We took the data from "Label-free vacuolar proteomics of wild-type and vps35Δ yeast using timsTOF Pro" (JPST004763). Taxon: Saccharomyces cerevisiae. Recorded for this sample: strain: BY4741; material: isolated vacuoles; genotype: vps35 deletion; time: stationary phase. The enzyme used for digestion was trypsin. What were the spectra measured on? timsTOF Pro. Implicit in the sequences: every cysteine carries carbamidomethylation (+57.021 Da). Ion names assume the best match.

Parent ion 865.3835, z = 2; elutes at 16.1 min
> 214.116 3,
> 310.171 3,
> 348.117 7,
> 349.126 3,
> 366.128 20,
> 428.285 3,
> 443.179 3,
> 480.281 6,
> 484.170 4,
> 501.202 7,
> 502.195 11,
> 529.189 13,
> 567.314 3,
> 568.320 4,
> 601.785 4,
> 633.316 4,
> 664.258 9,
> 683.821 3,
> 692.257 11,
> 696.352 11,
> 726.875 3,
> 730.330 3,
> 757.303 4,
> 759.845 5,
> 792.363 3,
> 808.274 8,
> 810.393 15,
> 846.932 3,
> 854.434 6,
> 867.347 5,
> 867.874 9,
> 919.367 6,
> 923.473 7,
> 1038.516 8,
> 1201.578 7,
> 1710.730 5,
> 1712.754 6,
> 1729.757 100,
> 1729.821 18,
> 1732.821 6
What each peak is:
| m/z | ion |
|---|---|
| 310.171 | y2 |
| 480.281 | y4 |
| 567.314 | y5 |
| 696.352 | y6 |
| 810.393 | y7 |
| 923.473 | y8 |
| 1038.516 | y9 |
| 1201.578 | y10 |
| 366.128 | b3 |
| 529.189 | b4 |
| 692.257 | b5 |
| 348.117 | b3-H2O |
| 664.258 | a5 |
| 1729.757 | precursor |
First choice: YSDYYDLNESGLYK (confident)
Formula: C79H108N16O28
Monoisotopic mass: 1728.7519 Da
Precursor mass error: +0.3 ppm
Measured neutral mass: 1728.752 Da
Order not fixed by the main ion series: Y1-D3, G11-L12, Y13-K14